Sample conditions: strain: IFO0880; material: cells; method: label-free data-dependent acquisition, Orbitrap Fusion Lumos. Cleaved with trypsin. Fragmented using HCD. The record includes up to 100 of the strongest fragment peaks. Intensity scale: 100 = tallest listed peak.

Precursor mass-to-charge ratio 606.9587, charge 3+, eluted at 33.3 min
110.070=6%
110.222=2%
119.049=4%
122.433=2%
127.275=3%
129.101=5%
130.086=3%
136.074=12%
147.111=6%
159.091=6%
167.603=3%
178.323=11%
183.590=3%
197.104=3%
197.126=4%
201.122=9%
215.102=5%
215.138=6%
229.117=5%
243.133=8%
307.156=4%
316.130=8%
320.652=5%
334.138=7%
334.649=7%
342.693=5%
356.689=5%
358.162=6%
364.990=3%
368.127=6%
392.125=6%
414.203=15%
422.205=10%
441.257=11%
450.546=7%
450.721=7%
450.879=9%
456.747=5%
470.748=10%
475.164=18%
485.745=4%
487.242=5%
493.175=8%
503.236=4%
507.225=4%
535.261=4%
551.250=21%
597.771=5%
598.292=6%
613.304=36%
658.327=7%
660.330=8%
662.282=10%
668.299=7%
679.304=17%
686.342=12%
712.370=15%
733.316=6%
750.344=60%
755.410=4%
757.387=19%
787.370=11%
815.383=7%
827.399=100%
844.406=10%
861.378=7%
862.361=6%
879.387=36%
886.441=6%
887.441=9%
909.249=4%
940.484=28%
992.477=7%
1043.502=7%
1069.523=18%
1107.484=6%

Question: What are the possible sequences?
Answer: GRQVGDVDLEAQEM[Oxidation]QK
ID confidence: confident, 99%
Close rivals: none found

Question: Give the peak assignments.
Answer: y1 147.111; y3 422.205; y4 551.250; y5 679.304; y6 750.344; y7 879.387; y8 992.477; y9 1107.484; b4 441.257; b6 613.304; b6²⁺ 307.156; b7 712.370; b7²⁺ 356.689; b8 827.399; b8²⁺ 414.203; b9 940.484; b9²⁺ 470.748; b10 1069.523; b10²⁺ 535.261; y1-H2O 129.101; y1-NH3 130.086; y5-NH3 662.282; y6-CH4SO 686.342; y6-NH3 733.316; y7-CH4SO 815.383; y7-H2O 861.378; y7-NH3 862.361; y9-CH4SO 1043.502; b2-NH3 197.104; DL-CO internal 201.122; DV internal 215.102; LE-CO internal 215.138; DL internal 229.117; LE internal 243.133; DLE internal 358.162

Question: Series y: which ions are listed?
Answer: y1, y3, y4, y5, y6, y7, y8 and y9.

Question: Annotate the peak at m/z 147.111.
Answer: That peak, m/z 147.111, is y1: the last residue (K), charge 1+.

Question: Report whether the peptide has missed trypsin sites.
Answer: 1 missed, following R2.

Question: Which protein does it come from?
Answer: 5-methyltetrahydropteroyltriglutamate--homocysteine S-methyltransferase (Rt10032_c10g4171, A0A511KL18, Rhodotorula toruloides), residues 100 to 115 (shared; other genes: 3).